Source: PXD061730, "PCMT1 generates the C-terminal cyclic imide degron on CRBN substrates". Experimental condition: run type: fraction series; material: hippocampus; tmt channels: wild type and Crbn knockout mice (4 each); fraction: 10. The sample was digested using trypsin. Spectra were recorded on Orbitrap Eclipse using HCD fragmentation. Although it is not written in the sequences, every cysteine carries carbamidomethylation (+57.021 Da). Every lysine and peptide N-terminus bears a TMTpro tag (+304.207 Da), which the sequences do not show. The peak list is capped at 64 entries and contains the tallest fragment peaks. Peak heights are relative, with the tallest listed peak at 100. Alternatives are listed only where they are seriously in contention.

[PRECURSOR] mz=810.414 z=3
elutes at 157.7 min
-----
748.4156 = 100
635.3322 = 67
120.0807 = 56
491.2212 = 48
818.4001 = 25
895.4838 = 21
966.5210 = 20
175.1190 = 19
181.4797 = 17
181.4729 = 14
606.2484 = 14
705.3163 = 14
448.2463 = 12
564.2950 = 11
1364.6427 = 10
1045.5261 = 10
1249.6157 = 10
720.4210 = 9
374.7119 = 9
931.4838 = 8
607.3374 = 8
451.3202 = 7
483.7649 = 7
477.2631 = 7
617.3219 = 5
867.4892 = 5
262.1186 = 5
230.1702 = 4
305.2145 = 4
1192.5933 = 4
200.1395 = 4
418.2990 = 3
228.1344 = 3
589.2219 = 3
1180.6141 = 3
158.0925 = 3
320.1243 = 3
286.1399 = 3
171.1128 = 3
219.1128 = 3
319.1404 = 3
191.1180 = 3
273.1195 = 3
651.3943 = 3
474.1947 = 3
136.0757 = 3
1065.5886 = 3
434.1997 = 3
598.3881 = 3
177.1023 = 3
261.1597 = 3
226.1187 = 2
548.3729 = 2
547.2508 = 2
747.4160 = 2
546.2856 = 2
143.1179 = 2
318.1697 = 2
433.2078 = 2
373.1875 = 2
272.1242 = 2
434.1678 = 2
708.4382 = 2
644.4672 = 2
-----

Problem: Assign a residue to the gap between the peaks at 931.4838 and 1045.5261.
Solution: Measured gap 114.0423 versus residue mass 114.0429: a match to asparagine (N).

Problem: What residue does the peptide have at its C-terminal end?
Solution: Residue: arginine (R).

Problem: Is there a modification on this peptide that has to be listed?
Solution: Yes. Mods: deamidation on N9.

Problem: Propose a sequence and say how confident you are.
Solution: GDSALFAVN(deam)GFNILVDGGSDR
Confidence in the match: 99%

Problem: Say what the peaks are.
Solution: y1 at 175.12, y4 at 434.20, y5 at 491.22, y6 at 606.25, y7 at 705.32, y8 at 818.40, y9 at 931.48, y10 at 1045.53, y11 at 1192.59, y12 at 1249.62, y13 at 1364.64, b2 at 477.26, b3 at 564.30, b4 at 635.33, b5 at 748.42, b6 at 895.48, b7 at 966.52, b8 at 1065.59, b9 at 1180.61, y1-17 at 158.09, y2-17 at 273.12, y5-17 at 474.19, y6-17 at 589.22, b3-18 at 546.29, b4-18 at 617.32, a4 at 607.34, a5 at 720.42, a6 at 867.49, AV-28 internal at 143.12, AV internal at 171.11, FA-28 internal at 191.12, NI-28 internal at 200.14, FA internal at 219.11, NI internal at 228.13, LF internal at 261.16, FN internal at 262.12, VN(deam)G internal at 272.12, AVN(deam) internal at 286.14, GFN internal at 319.14, N(deam)GF internal at 320.12, FAVN(deam) internal at 433.21, N(deam)GFN internal at 434.17, immonium F at 120.08, intact tag at 305.21

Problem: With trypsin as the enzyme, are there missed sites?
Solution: The peptide contains none.

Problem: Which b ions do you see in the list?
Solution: b2, b3, b4, b5, b6, b7, b8 and b9.

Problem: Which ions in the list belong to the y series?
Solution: y1, y4, y5, y6, y7, y8, y9, y10, y11, y12 and y13.